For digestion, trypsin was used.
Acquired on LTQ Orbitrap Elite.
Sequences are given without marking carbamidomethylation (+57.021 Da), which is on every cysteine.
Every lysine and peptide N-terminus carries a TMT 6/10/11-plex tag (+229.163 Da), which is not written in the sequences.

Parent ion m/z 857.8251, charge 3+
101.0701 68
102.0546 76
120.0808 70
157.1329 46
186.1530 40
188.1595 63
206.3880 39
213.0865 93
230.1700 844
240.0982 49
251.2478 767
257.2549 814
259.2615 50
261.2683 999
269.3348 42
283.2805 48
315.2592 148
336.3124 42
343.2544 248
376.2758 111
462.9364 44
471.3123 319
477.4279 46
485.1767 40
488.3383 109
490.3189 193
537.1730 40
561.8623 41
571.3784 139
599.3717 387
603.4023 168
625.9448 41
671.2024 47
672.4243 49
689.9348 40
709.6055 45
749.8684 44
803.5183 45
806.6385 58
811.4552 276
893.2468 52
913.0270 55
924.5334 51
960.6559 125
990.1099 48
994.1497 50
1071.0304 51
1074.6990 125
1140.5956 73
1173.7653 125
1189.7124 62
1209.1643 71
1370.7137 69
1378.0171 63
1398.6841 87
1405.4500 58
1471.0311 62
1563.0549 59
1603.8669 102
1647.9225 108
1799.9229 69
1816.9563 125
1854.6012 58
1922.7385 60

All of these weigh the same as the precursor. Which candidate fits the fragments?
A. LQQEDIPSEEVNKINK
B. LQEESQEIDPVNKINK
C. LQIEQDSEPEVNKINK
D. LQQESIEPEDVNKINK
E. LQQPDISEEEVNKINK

The peptide is LQQPDISEEEVNKINK (E).

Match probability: 99%
Annotation: 101.0701: immonium Q | 102.0546: immonium E | 230.1700: tag ion | 315.2592: a1 | 343.2544: b1 | 376.2758: y1 | 471.3123: b2 | 490.3189: y2 | 571.3784: a3 | 599.3717: b3 | 603.4023: y3 | 811.4552: b5 | 924.5334: b6 | 960.6559: y4 | 1074.6990: y5 | 1140.5956: b8 | 1173.7653: y6 | 1398.6841: b10 | 1647.9225: y10